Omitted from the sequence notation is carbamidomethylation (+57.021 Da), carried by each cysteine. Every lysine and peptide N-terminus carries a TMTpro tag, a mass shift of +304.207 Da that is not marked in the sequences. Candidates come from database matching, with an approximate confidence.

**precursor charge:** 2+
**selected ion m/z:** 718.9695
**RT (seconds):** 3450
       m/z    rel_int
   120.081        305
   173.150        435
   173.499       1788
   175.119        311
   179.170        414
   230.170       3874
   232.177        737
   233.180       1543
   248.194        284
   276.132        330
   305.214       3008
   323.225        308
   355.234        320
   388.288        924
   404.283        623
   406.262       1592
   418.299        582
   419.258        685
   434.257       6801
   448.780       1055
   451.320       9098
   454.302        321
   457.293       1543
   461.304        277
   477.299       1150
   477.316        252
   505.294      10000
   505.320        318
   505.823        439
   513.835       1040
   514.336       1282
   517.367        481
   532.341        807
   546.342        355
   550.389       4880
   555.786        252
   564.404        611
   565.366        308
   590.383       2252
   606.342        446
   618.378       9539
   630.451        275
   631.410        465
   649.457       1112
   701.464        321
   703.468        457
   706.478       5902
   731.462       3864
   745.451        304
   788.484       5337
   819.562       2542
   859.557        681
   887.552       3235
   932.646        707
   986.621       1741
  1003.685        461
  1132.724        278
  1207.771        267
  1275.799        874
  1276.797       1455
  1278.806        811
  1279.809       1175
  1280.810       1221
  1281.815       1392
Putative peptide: EAIIGVVK 99%
Modifications: only the fixed ones | Monoisotopic mass: 1435.9259 Da | Mass error: -1.0 ppm | Intensity explained: 70% | Bonds covered: 7 of 7 | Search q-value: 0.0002 | Protein's organism: Rattus norvegicus | Observed mass: 1435.924 Da | Order not fixed by the main ion series: none
Marked peaks: 505.294: b2; 618.378: b3; 451.320: y1; 434.257: b1; 706.478: y4; 788.484: b5; 550.389: y2; 731.462: b4; 887.552: b6; 305.214: intact tag; 819.562: y5; 590.383: a3; 986.621: b7; 406.262: a1; 477.299: a2; 649.457: y3; 932.646: y6; 859.557: a6; 1003.685: y7; 703.468: a4; 355.234: int. AIIG

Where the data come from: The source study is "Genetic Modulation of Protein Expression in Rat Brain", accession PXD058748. The material is from Rattus norvegicus. Recorded for this sample: material: whole brain. The digesting enzyme was trypsin. Mass spectrometer Orbitrap Fusion, fragmentation HCD.